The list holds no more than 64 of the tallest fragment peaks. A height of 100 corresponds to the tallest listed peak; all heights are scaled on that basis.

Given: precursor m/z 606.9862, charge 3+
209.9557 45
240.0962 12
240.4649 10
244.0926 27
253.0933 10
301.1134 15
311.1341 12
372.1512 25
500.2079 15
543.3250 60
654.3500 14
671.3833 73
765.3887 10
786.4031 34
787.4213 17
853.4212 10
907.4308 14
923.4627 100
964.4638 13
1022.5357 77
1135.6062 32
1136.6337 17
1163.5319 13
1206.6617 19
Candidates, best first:
1. IAGDQQAIVHDQPGITR	near certain, 99%
Elemental formula: C77H127N25O26 | Monoisotopic mass: 1817.9384 Da | Error: -0.9 ppm | Explained intensity: 73% | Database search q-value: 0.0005 | Protein match: GTPase Der (der, B1XLH8) | Position in protein: 23-39 | Observed mass: 1817.937 Da
Fragment ions:
y_8	923.4627
y_9	1022.5357
y_6	671.3833
y_5	543.3250
y_7	786.4031
y_10	1135.6062
DQ internal	244.0926
DQQ internal	372.1512
y_11	1206.6617
GDQ internal	301.1134
y_6-NH3	654.3500
y_16 2+	853.4212
HD internal	253.0933

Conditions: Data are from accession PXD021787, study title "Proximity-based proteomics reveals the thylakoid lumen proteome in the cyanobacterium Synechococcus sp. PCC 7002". The study's record names Synechococcus sp. and Picosynechococcus sp. PCC 7002. Sample details: strain: PCC 7002; material: cells; medium: A+ medium, 37 °C, continuous light; treatment: biotin-phenol 2.5 mM 30 min then H2O2 10 mM 1 min (APEX2 labelling); extract: streptavidin enrichment of biotinylated proteins, on-bead trypsin digest. Proteolysis: trypsin. Data were collected on Q Exactive HF-X. Processing: isotope clusters collapsed and converted to charge 1; other peaks left as measured.